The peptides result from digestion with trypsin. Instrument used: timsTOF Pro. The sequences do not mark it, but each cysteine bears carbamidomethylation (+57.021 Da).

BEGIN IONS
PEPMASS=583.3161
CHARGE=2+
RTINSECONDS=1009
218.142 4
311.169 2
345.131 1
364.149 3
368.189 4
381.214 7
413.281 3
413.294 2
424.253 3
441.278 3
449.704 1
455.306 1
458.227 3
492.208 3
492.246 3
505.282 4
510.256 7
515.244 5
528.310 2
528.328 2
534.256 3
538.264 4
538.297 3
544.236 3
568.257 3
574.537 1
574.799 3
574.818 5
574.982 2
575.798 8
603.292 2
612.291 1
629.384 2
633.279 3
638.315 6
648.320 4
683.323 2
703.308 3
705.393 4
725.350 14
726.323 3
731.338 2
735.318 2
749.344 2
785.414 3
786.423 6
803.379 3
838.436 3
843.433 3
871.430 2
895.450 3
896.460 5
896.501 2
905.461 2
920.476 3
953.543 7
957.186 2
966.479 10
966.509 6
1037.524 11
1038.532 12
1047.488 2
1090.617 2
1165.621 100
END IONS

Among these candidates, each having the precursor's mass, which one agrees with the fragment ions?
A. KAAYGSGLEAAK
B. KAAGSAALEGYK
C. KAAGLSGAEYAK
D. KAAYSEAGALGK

Option C, KAAGLSGAEYAK.

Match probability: 0.99
Peak annotations: 311.169: b4-NH3+, 364.149: internal AEY, 381.214: y3+, 424.253: b5-NH3+, 441.278: b5+, 492.246: y4-H2O+, 510.256: y4+, 528.310: b6+, 574.799: p-NH3++, 638.315: y6+, 725.350: y7+, 785.414: b9+, 838.436: y8+, 895.450: y9+, 966.479: y10+, 1037.524: y11+, 1038.532: y11+ isotope, 1165.621: p+